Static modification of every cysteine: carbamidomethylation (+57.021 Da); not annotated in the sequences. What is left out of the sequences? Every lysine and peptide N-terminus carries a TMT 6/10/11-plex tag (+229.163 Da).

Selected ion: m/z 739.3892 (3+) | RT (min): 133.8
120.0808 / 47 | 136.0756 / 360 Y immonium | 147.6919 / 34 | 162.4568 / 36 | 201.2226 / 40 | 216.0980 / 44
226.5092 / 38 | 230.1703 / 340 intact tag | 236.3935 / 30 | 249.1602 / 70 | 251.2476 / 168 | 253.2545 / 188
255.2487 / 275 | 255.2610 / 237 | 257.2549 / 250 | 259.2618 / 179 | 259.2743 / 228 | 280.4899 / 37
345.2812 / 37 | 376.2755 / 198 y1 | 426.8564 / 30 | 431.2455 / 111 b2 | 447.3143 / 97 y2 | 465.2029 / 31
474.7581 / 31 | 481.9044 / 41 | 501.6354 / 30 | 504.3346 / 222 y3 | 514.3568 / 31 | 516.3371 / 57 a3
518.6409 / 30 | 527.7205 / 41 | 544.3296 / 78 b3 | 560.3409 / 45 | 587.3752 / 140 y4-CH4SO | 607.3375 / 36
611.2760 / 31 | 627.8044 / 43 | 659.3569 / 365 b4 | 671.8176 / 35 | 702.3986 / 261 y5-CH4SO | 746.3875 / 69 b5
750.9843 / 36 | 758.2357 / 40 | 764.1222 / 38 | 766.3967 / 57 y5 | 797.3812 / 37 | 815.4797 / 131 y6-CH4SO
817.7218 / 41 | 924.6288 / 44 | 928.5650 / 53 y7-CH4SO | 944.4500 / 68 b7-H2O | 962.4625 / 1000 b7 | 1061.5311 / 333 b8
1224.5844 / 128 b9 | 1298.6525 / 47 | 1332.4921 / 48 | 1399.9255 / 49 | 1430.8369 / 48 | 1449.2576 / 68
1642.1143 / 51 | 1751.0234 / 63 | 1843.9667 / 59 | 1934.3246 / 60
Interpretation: SNLDSTDVYILDM(ox)GAK
Probability correct: 0.99
Modified residues: oxidation on M13; Monoisotopic mass: 2215.1448 Da; Share of listed intensity explained: 57%; Bonds covered: 11 of 15; From protein: Actin-modulator (MGAL_10B052904, A0A8B6HHG6); Position in protein: 187-202; Taxon: Mytilus galloprovincialis; Residues whose order the peaks leave open: S1-N2, T6-D7, D12-M13

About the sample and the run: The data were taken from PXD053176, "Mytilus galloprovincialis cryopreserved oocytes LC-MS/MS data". Sample species: Mytilus galloprovincialis. The protease here was trypsin. Instrument used: LTQ Orbitrap Elite.